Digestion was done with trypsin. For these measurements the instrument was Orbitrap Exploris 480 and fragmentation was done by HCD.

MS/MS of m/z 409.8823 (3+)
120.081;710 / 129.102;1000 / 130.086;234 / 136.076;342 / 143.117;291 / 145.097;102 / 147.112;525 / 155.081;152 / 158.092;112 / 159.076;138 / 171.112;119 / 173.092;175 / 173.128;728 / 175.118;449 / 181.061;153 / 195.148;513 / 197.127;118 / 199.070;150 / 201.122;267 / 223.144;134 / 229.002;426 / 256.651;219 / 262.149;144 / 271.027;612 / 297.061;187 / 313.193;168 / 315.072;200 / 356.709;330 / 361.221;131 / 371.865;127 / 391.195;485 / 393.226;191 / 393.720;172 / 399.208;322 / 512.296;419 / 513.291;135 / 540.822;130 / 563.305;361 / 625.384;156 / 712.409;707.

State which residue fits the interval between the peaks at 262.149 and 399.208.
Taking the difference yields 137.059, in agreement with histidine (H), residue mass 137.059.

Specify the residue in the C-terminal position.
Arginine (R).

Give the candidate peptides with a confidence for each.
EDATVSIIHSR (99%)

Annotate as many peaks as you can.
158.092 (y1-17) | 175.118 (y1) | 256.651 (y4^2) | 262.149 (y2) | 313.193 (y5^2) | 356.709 (y6^2) | 399.208 (y3) | 512.296 (y4) | 625.384 (y5) | 712.409 (y6)

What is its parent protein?
Bifunctional protein FolD 3, chloroplastic (FOLD3, O65269), residues 200 to 210; number of other genes with the same peptide: 6.

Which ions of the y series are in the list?
y1, y2, y3, y4, y5 and y6.